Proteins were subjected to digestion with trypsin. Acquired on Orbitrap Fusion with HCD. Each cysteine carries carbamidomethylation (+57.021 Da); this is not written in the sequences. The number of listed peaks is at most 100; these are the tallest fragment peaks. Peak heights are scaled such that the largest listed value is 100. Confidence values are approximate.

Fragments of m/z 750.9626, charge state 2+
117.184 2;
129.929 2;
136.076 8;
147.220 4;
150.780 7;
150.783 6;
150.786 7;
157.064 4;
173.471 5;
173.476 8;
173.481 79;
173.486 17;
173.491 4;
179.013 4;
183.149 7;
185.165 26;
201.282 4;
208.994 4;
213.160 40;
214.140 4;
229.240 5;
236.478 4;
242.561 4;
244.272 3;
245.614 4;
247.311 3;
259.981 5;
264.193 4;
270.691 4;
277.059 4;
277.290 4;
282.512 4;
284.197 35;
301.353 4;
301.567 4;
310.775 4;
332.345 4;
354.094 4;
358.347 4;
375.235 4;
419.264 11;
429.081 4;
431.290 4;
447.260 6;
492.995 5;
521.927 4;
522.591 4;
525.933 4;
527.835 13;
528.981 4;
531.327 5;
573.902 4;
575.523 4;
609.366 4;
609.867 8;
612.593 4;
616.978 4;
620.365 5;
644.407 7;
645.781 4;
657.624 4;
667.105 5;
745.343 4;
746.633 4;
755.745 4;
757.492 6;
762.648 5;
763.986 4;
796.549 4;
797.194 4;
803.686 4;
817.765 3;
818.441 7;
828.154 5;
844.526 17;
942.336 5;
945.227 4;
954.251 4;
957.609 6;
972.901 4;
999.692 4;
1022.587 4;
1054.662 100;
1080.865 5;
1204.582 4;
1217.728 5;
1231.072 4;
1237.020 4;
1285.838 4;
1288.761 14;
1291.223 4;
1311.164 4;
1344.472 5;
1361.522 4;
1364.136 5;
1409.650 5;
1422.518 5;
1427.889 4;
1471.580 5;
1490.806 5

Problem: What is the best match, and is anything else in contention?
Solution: LVAYPLSLLGVSIR (confidence 99%)

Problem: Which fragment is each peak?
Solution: imm(Y) 136.076, a2 185.165, b2 213.160, b3 284.197, y3 375.235, a4 419.264, b4 447.260, y10 2+ 527.835, y5 531.327, y11 2+ 609.366, y6 644.407, y7 757.492, y8 844.526, y9 957.609, y10 1054.662, y11 1217.728, y12 1288.761

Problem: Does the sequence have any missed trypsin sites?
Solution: Missed cleavages: none.

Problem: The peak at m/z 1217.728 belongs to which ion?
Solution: The peak at m/z 1217.728 is the ion y11, which here means the last 11 residues (YPLSLLGVSIR), charge 1+.

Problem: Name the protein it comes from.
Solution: Isocitrate lyase (CHLRE_03g149250v5, A0A2K3DVM0), residues 285 to 298.